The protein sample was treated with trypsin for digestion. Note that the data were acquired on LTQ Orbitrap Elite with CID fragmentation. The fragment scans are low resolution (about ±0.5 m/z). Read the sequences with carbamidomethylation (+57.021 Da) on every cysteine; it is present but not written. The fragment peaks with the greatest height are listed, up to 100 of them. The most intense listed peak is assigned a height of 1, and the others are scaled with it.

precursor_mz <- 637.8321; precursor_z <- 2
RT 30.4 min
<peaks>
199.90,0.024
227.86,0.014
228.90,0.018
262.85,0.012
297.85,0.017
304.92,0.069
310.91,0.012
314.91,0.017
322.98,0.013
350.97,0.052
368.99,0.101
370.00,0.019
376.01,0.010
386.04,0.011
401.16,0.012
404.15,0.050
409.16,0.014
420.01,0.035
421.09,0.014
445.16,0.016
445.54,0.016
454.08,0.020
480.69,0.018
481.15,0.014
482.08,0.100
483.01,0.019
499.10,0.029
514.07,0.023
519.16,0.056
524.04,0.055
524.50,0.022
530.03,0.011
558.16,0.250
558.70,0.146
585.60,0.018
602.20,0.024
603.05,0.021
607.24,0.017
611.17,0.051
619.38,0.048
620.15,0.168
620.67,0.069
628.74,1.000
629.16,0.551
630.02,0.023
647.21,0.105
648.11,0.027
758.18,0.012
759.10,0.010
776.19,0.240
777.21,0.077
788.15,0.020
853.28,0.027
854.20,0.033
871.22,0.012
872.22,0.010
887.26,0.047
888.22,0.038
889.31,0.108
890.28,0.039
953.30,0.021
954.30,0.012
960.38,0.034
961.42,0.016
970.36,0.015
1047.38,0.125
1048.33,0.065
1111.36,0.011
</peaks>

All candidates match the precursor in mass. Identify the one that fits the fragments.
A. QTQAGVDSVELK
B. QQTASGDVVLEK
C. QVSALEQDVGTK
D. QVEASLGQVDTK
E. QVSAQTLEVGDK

C, namely QVSALEQDVGTK. The counts of b and y ions that match are 1 for A, 1 for B, 18 for C, 5 for D and 10 for E.

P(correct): 99%
Fragment ions:
a_2	199.90
y_3	304.92
b_4-17	368.99
b_4-17 isotope	370.00
y_4	404.15
b_5-17	482.08
b_5-17 isotope	483.01
b_5	499.10
y_5	519.16
b_6-17	611.17
p-18^2+	628.74
y_6	647.21
y_6 isotope	648.11
y_7	776.19
y_7 isotope	777.21
b_8-18	853.28
b_8-17	854.20
y_8	889.31
y_8 isotope	890.28
b_9-17	953.30
b_9-17 isotope	954.30
y_9	960.38
y_9 isotope	961.42
y_10	1047.38
y_10 isotope	1048.33